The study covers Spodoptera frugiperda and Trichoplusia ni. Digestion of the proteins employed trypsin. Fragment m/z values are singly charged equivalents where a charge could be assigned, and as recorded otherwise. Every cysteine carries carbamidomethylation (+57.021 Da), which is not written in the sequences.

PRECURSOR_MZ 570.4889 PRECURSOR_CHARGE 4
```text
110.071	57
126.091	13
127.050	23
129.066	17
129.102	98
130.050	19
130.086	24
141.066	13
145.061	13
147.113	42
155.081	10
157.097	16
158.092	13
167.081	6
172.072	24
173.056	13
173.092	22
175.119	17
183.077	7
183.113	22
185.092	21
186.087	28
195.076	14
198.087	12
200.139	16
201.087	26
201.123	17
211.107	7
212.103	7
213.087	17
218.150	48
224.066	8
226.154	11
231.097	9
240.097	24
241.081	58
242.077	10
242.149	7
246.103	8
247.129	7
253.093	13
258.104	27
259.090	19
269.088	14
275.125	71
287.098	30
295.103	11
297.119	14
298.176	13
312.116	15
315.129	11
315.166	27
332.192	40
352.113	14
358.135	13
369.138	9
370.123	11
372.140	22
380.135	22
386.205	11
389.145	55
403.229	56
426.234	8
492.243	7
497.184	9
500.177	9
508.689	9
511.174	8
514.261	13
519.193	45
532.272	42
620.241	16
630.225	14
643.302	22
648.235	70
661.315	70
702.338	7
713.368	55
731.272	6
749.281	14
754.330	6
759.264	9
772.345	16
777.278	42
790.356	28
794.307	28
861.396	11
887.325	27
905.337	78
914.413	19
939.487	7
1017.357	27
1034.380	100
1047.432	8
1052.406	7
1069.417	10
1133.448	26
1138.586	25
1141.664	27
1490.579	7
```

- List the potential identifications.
  HHDEEEQEVNGNAEEEANAK
Assignment confidence: very strong

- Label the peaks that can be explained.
  imm(H) 110.07, y1-H2O 129.10, y1-NH3 130.09, y1 147.11, int(NA-CO) 158.09, int(NG) 172.07, int(AE-CO) 173.09, int(AE-H2O) 183.08, int(NA) 186.09, y2-H2O 200.14, int(AE) 201.09, y2-NH3 201.12, y2 218.15, int(EE-CO) 231.10, int(EE-H2O) 241.08, a2 247.13, int(HD) 253.09, int(EE) 259.09, b2 275.13, int(NAE-H2O) 297.12, int(NAE) 315.13, y3-NH3 315.17, y3 332.19, b3-H2O 372.14, b6-H2O 2+ 380.14, y4-NH3 386.21, b6 2+ 389.15, y4 403.23, b8-H2O 2+ 508.69, y5-H2O 514.26, b4 519.19, y5 532.27, a5 620.24, b5-H2O 630.23, y6-H2O 643.30, b5 648.24, y6 661.32, a6 749.28, b6-H2O 759.26, y7-H2O 772.35, b6 777.28, y7 790.36, y8 861.40, b7-H2O 887.33, b7 905.34, b8-NH3 1017.36, b8 1034.38, b9 1133.45

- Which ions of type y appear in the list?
  y1, y2, y3, y4, y5, y6, y7 and y8.